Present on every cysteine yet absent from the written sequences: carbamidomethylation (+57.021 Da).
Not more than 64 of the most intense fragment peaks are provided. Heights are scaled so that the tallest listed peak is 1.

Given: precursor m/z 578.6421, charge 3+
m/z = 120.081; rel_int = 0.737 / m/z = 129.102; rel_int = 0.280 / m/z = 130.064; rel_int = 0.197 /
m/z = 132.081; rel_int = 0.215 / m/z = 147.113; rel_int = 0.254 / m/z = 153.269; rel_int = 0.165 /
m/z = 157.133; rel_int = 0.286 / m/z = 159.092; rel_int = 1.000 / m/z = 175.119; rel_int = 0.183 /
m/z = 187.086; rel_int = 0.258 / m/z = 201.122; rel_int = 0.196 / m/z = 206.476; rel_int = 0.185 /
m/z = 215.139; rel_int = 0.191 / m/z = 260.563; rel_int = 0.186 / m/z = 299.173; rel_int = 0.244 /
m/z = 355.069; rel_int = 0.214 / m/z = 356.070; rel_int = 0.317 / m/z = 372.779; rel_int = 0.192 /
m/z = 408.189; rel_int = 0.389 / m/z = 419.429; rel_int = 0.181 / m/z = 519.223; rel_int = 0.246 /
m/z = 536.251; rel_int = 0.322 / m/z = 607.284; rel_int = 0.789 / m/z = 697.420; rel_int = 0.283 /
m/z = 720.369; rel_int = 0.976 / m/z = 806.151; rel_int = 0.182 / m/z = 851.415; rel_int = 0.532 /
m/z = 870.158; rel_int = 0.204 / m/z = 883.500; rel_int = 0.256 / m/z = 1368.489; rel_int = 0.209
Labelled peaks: y_1 +K at 147.113, y_3 +CT at 408.189, y_4 +Q at 536.251, y_5 +A at 607.284, y_6 +I at 720.369, y_7 +M at 851.415, b_3 +LAN at 299.173, b_7 at 697.420, b_8 +W at 883.500, y_1-H2O at 129.102, y_4-NH3 at 519.223, a_2 at 157.133, int. IT at 215.139, immonium W at 159.092
Best match: LANITLAWMIAQCTK [high, 99%]
Chemical formula: C77H128N20O21S2 | Error: +2.3 ppm | Matched intensity: 61% | Backbone bonds with an ion: 8 of 14 | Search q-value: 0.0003 | Protein's organism: Aspergillus brasiliensis | Order not shown by the fragments: L1-N3, I4-A7, C13-T14

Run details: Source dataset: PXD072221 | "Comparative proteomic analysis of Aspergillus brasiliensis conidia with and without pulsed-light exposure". The sample derives from Aspergillus brasiliensis CBS 101740. Sample details: strain: CBS 101740; material: conidia; treatment: pulsed light; dose: 1.24 J/cm2. Peptides were produced with trypsin as the protease. The mass spectrometer used for acquisition was Q Exactive HF.